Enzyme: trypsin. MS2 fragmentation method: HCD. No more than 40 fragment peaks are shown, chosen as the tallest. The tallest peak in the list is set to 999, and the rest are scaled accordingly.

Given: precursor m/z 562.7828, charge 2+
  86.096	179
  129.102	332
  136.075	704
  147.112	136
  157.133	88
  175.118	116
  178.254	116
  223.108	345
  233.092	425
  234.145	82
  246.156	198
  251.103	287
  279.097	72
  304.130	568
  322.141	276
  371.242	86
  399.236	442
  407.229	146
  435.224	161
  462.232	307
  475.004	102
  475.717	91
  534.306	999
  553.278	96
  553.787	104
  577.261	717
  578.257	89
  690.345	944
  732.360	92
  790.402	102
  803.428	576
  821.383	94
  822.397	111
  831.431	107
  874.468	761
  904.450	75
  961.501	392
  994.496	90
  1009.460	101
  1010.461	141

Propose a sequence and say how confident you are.
YSALIDSEAR (0.99)

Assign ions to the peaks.
175.118 y1 | 246.156 y2 | 462.232 y4 | 577.261 y5 | 690.345 y6 | 803.428 y7 | 874.468 y8 | 961.501 y9 | 251.103 b2 | 322.141 b3 | 435.224 b4 | 233.092 b2-H2O | 304.130 b3-H2O | 732.360 b7-H2O | 223.108 a2 | 407.229 a4 | 553.787 precursor-H2O 2+ | 86.096 L/I immonium | 136.075 Y immonium

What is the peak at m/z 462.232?
The ion at m/z 462.232 is y4, corresponding to the last 4 residues (SEAR), charge 1+.

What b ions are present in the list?
b2, b3 and b4.

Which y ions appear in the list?
y1, y2, y4, y5, y6, y7, y8 and y9.

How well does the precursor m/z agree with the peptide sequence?
Expected m/z 562.7828; deviation +0.1 ppm.